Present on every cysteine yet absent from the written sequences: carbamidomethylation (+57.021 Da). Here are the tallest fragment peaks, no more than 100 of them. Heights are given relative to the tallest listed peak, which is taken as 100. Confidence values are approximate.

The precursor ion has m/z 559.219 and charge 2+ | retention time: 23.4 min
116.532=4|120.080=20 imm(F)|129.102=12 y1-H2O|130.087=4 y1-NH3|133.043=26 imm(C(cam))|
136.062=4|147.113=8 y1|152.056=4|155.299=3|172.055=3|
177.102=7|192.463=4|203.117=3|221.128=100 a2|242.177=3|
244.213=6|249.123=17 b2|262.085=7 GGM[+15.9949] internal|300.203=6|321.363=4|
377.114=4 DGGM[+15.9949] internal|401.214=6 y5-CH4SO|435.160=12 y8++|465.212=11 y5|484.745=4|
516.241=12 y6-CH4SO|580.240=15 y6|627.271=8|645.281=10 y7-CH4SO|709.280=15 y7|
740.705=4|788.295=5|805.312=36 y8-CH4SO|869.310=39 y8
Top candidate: TFCEDGGM[+15.9949]GK
Match confidence: high
Mods: oxidation on M8; Elemental formula: C44H68N12O18S2; Calculated mass: 1116.4216 Da; Explained intensity: 83%; Bonds covered: 5 of 9; Source protein: Papain family cysteine protease domain containing protein (EHI_050800, C4LTV0); Location: 150-159; Protein's organism: Entamoeba histolytica; Observed mass: 1116.423 Da; Order not fixed by the main ion series: T1-F2, G6-G9

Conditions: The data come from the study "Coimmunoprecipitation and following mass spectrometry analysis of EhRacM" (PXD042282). The sample was taken from Entamoeba histolytica HM-1:IMSS. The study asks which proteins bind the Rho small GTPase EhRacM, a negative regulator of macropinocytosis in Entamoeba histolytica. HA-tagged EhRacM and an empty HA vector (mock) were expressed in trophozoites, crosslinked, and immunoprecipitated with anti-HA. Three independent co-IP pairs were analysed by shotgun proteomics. Recorded for this sample: strain: HM-1:IMSS; material: trophozoites; genotype: HA-EhRacM overexpression; treatment: DSP crosslinking; medium: BIS medium; extract: anti-HA co-immunoprecipitation eluate. Protease for the digest: trypsin. Measurements were performed with Orbitrap Fusion Lumos as the instrument.